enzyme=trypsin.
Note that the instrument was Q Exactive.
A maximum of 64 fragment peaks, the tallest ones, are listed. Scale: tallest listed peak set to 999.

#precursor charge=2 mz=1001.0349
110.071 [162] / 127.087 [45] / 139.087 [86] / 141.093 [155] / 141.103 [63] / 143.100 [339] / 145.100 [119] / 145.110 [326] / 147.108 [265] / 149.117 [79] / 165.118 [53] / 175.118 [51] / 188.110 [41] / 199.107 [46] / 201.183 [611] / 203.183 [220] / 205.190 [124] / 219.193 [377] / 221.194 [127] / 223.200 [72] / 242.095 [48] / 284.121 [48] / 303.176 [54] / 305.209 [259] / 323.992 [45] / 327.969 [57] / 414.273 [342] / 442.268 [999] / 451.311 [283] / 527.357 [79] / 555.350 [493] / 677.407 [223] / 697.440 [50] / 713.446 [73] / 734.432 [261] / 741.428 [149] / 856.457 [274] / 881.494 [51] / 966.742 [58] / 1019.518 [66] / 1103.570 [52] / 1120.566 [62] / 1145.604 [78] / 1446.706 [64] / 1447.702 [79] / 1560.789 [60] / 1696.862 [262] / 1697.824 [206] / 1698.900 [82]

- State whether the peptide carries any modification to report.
  Yes, it is modified: an iTRAQ 8-plex tag on the N-terminus and an iTRAQ 8-plex tag on K11.

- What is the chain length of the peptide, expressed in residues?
  11 amino acid residues.

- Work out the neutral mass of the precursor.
  (m/z − 1.00728) × 2 = 2000.055 Da.

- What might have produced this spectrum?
    [+304.2054]-HLWDYTFGPEK[+304.2054] | 99%

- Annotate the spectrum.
  110.071 Imm-H, 284.121 GPE internal, 305.209 intact tag, 414.273 a_1, 442.268 b_1, 451.311 y_1, 527.357 a_2, 555.350 b_2, 677.407 y_3, 734.432 y_4, 741.428 b_3, 856.457 b_4, 881.494 y_5, 1019.518 b_5, 1120.566 b_6, 1145.604 y_7, 1446.706 y_9, 1447.702 y_9 iso1

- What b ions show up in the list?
  b1, b2, b3, b4, b5 and b6.